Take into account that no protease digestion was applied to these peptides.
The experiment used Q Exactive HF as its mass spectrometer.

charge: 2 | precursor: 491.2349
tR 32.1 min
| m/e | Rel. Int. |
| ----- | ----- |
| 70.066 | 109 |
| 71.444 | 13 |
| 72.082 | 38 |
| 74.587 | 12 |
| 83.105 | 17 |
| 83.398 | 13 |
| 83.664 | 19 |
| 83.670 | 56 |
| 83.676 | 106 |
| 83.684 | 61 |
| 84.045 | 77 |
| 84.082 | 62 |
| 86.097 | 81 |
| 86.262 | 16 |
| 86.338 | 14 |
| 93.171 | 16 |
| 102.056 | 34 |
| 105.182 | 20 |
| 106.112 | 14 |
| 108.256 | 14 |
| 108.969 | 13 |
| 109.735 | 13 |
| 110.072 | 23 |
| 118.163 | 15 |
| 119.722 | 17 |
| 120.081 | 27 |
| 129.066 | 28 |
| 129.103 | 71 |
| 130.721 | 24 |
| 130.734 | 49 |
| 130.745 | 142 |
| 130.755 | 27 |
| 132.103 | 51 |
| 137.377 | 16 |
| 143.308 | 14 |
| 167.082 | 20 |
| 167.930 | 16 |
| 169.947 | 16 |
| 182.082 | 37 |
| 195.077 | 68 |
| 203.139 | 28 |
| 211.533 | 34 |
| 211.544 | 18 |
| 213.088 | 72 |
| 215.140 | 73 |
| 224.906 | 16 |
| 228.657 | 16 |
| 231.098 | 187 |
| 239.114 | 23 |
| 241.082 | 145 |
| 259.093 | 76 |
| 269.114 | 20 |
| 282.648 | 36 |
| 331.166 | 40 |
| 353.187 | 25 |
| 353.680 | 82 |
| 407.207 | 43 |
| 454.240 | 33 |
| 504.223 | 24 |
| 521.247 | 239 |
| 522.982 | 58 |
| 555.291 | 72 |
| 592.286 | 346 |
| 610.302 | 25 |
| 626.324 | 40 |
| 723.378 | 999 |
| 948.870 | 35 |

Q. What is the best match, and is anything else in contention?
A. EEPATHNAL - confident, 99%

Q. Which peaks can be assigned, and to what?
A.
* 70.066 = imm(P)
* 84.045 = imm(E-H2O)
* 86.097 = imm(L/I)
* 102.056 = a1
* 110.072 = imm(H)
* 132.103 = y1
* 203.139 = y2
* 231.098 = a2
* 239.114 = int. TH
* 241.082 = b2-H2O
* 259.093 = b2
* 353.187 = y7-H2O++
* 353.680 = y7-NH3++
* 407.207 = int. PATH
* 454.240 = y4
* 521.247 = int. PATHN
* 555.291 = y5
* 592.286 = int. PATHNA
* 626.324 = y6
* 723.378 = y7

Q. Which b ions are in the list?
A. b2.